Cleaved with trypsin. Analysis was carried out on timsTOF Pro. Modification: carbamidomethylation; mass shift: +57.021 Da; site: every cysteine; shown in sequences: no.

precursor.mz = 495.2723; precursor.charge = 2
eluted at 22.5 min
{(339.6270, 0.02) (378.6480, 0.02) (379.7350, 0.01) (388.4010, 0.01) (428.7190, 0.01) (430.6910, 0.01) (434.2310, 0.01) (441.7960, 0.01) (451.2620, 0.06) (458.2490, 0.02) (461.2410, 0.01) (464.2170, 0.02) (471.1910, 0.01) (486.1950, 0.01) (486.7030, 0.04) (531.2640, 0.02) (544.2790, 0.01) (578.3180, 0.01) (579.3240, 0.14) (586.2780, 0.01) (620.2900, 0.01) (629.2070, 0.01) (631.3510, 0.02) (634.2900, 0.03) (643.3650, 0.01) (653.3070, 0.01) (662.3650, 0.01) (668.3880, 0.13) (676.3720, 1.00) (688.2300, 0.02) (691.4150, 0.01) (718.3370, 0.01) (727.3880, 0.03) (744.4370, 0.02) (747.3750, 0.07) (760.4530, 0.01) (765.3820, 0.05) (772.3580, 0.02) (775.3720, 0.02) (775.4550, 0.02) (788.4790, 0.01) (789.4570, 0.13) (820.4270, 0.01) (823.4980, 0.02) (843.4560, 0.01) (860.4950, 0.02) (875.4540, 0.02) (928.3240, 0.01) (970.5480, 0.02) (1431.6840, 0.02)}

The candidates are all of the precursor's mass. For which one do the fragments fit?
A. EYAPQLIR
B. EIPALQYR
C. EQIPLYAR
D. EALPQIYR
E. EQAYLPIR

Option: D; peptide: EALPQIYR. A count of matched b and y ions gives 1 for A, 2 for B, 1 for C, 5 for D and 1 for E.

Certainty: 0.99
Annotation:
m/z 434.2310: y3-NH3
m/z 451.2620: y3
m/z 579.3240: y4
m/z 676.3720: y5
m/z 789.4570: y6
m/z 843.4560: y7-NH3
m/z 860.4950: y7